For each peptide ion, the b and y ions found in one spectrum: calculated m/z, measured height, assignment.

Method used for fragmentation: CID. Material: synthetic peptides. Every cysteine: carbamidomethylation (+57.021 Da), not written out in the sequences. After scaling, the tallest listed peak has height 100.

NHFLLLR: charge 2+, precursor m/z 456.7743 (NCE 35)
175.119 5 y1
252.109 49 b2
288.203 5 y2
313.176 1 b5^2+
331.223 1 y5^2+
399.178 9 b3
399.753 46 y6^2+
401.287 12 y3
512.262 4 b4
514.371 44 y4
625.346 4 b5
661.440 100 y5
738.430 4 b6
798.498 1 y6

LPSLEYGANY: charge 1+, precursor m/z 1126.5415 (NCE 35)
367.161 1 y3
411.260 2 b4
424.183 2 y4
540.303 38 b5
587.246 26 y5
703.366 48 b6
716.289 20 y6
760.388 18 b7
829.373 10 y7
831.425 73 b8
916.405 4 y8
945.468 100 b9
1013.457 23 y9

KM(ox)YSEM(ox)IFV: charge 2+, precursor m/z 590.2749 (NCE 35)
265.155 20 y2
276.138 2 b2
328.141 1 b5^2+
378.239 2 y3
401.659 1 b6^2+
439.201 2 b3
458.201 13 b7^2+
525.274 5 y4
526.233 3 b4
531.735 100 b8^2+
654.317 1 y5
655.276 2 b5
741.349 1 y6
802.311 6 b6
904.412 2 y7
915.395 50 b7
1051.448 1 y8
1062.464 6 b8

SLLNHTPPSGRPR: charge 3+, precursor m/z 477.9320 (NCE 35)
175.119 1 y1
201.123 16 b2
214.640 1 y3^2+
243.151 1 y4^2+
272.172 1 y2
283.158 1 b5^2+
286.667 1 y5^2+
314.207 5 b3
382.208 1 b7^2+
383.720 61 y7^2+
428.250 5 b4
428.273 5 y3
430.735 2 b8^2+
434.243 59 y8^2+
485.294 1 y4
502.762 39 b10^2+
502.773 39 y9^2+
559.794 81 y10^2+
565.309 12 b5
572.326 3 y5
580.812 2 b11^2+
616.336 100 y11^2+
629.339 2 b12^2+
666.357 12 b6
669.379 3 y6
672.878 1 y12^2+
763.410 1 b7
766.432 7 y7
860.462 1 b8
867.480 1 y8
1118.581 1 y10

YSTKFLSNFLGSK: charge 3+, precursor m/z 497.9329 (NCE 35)
146.087 1 y3^2+
147.113 1 y1
202.629 2 y4^2+
234.145 3 y2
251.103 14 b2
276.163 2 y5^2+
291.166 14 y3
314.160 1 b5^2+
333.184 4 y6^2+
370.703 4 b6^2+
376.701 5 y7^2+
404.250 22 y4
414.219 4 b7^2+
433.243 3 y8^2+
471.240 3 b8^2+
480.245 42 b4
506.777 1 y9^2+
544.774 6 b9^2+
551.319 17 y5
570.824 5 y10^2+
601.316 3 b10^2+
621.348 100 y11^2+
627.314 4 b5
629.827 3 b11^2+
664.864 89 y12^2+
665.362 89 y6
673.343 2 b12^2+
740.398 5 b6
752.394 15 y7
827.430 3 b7
865.478 2 y8
941.473 3 b8
1012.546 3 y9
1088.541 2 b9
1201.625 1 b10
1241.689 1 y11

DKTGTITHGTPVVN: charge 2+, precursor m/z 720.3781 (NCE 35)
232.129 2 y2
244.129 2 b2
331.198 1 y3
345.177 1 b3
359.193 1 b7^2+
402.198 1 b4
412.717 1 y8^2+
428.250 19 y4
456.233 1 b9^2+
469.259 1 y9^2+
503.246 2 b5
506.757 1 b10^2+
529.298 2 y5
548.293 1 y11^2+
555.283 2 b11^2+
586.320 3 y6
604.817 41 b12^2+
616.330 7 b6
654.351 100 b13^2+
662.865 9 y13^2+
723.378 1 y7
824.426 10 y8
854.437 12 b8
911.458 3 b9
937.510 3 y9
1012.506 45 b10
1038.558 2 y10
1095.579 4 y11
1109.559 1 b11
1196.627 8 y12
1208.627 7 b12
1307.695 1 b13
1324.722 1 y13

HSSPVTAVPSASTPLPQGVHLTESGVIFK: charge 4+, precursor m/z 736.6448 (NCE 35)
205.095 1 b4^2+
225.098 1 b2
282.181 1 y5^2+
294.181 1 y2
305.153 1 b6^2+
312.130 1 b3
340.672 12 b7^2+
377.545 1 y10^3+
390.206 37 b8^2+
390.219 37 y7^2+
407.265 1 y3
409.183 1 b4
410.568 1 y11^3+
429.575 1 y12^3+
438.732 1 b9^2+
472.261 1 y13^3+
482.248 1 b10^2+
497.284 1 y9^2+
504.612 1 y14^3+
506.334 1 y4
508.251 1 b5
542.307 1 y15^3+
561.283 1 b12^2+
563.355 1 y5
574.658 6 y16^3+
608.340 2 y17^3+
609.299 3 b6
611.807 8 b13^2+
615.348 1 y11^2+
637.351 1 y18^3+
650.387 2 y6
651.006 1 b20^3+
660.333 1 b14^2+
661.030 1 y19^3+
680.336 26 b7
688.701 1 b21^3+
690.041 2 y20^3+
707.888 1 y13^2+
716.875 32 b15^2+
722.383 40 b22^3+
722.392 40 y21^3+
755.414 3 y22^3+
756.414 4 y14^2+
765.397 1 b23^3+
765.402 1 b16^2+
779.093 68 y23^3+
779.405 68 b8
779.430 68 y7
794.408 1 b24^3+
812.776 1 y24^3+
812.956 1 y15^2+
829.431 1 b17^2+
845.799 1 y25^3+
846.438 1 b26^3+
861.483 86 y16^2+
876.457 1 b9
878.150 1 y26^3+
880.477 1 y8
907.476 1 b19^2+
912.007 8 y17^2+
936.171 1 y28^3+
955.523 22 y18^2+
963.489 1 b10
991.041 3 y19^2+
993.562 1 y9
1032.547 1 b21^2+
1034.526 4 b11
1034.557 4 y20^2+
1083.071 100 b22^2+
1083.084 100 y21^2+
1121.559 1 b12
1130.620 1 y10
1132.618 1 y22^2+
1147.592 1 b23^2+
1168.136 1 y23^2+
1191.108 1 b24^2+
1218.660 1 y24^2+
1222.606 1 b13
1229.689 1 y11
1286.710 1 y12
1511.822 1 y14

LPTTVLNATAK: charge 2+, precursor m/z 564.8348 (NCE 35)
211.144 6 b2
218.150 2 y2
309.184 1 y6^2+
312.192 4 b3
319.198 3 y3
358.719 1 y7^2+
390.235 4 y4
409.243 2 y8^2+
413.239 3 b4
459.766 4 y9^2+
504.278 16 y5
508.293 100 y10^2+
512.308 13 b5
617.362 52 y6
625.392 4 b6
716.430 28 y7
739.435 2 b7
810.472 1 b8
817.478 30 y8
911.520 1 b9
918.525 40 y9
982.557 1 b10
1015.578 6 y10

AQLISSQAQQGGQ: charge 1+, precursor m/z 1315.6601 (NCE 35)
389.178 3 y4
426.271 2 b4
513.303 1 b5
517.237 11 y5
588.274 20 y6
600.335 2 b6
716.332 8 y7
728.394 15 b7
799.431 21 b8
803.364 21 y8
890.396 100 y9
927.489 41 b9
1003.480 35 y10
1055.548 76 b10
1112.569 30 b11
1116.564 47 y11
1169.591 48 b12
1244.623 1 y12

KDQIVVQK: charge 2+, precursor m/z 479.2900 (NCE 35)
147.113 6 y1
237.158 3 y4^2+
243.140 4 b4^2+
244.129 6 b2
275.171 9 y2
293.700 3 y5^2+
342.208 4 b6^2+
372.188 7 b3
374.240 12 y3
406.237 6 b7^2+
415.243 10 y7^2+
473.308 100 y4
485.272 2 b4
584.340 21 b5
586.392 13 y5
683.409 16 b6
714.451 17 y6
811.467 14 b7
829.478 30 y7